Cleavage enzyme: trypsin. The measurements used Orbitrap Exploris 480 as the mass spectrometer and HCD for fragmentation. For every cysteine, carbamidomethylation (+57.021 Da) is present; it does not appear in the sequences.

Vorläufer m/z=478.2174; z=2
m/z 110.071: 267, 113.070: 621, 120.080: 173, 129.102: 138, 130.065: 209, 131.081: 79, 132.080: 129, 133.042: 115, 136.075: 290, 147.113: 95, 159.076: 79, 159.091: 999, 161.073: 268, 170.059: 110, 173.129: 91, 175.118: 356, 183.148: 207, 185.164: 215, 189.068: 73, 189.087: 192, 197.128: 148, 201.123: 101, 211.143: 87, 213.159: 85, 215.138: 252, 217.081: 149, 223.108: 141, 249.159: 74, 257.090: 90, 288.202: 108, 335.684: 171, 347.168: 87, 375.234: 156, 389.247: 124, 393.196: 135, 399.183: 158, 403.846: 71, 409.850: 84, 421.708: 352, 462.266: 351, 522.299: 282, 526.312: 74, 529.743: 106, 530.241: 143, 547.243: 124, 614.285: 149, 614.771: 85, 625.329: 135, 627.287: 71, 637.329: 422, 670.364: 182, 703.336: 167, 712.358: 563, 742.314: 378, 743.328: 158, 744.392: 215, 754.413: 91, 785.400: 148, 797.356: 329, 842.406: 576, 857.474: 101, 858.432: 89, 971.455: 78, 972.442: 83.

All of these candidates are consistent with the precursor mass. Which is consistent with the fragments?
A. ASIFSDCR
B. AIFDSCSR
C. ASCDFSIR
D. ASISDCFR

C

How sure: 99%
Fragment annotation: imm. F 120.080, a2+ 131.081, imm. C(cam) 133.042, b2+ 159.076, y1+ 175.118, y2+ 288.202, y3+ 375.234, y6++ 399.183, y4+ 522.299, y5+ 637.329, y6+ 797.356